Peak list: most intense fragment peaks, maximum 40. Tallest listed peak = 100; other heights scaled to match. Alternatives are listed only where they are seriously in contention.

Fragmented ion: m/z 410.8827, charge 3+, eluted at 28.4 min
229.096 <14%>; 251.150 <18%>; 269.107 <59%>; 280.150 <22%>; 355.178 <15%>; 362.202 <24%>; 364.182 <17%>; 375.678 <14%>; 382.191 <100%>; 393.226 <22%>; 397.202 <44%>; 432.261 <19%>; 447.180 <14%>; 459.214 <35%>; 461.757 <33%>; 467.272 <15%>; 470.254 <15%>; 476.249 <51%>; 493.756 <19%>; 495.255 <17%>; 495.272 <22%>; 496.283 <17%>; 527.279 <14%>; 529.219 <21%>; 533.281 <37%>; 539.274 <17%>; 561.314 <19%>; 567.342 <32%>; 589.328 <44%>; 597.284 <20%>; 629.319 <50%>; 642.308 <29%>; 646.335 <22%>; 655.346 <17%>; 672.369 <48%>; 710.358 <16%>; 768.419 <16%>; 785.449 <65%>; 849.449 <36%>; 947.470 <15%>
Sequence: IMHLM(ox)INNTK
Match confidence: firm
Molecular formula: C52H91N15O15S2 | Monoisotopic mass: 1229.6260 Da | Precursor error: +0.2 ppm | Bonds covered: 6 of 9 | Order not fixed by the main ion series: I1-M2, N8-K10
Peak annotations: 362.20 -> y3, 364.18 -> b3-H2O, 382.19 -> b3, 459.21 -> y4-NH3, 461.76 -> y8-CH4SO 2+, 476.25 -> y4, 493.76 -> y8 2+, 495.27 -> b4, 589.33 -> y5, 642.31 -> b5, 672.37 -> y6-CH4SO, 785.45 -> y7-CH4SO, 849.45 -> y7

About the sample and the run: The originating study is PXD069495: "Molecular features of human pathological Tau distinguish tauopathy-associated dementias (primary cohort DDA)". organism=Homo sapiens. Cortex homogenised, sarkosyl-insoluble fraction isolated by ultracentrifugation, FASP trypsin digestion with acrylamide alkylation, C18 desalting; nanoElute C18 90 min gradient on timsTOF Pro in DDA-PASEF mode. Sample conditions: material: cerebral cortex; clinical group: chronic traumatic encephalopathy; extract: sarkosyl-insoluble fraction. The protein sample was treated with trypsin for digestion. Analysis was carried out on timsTOF Pro.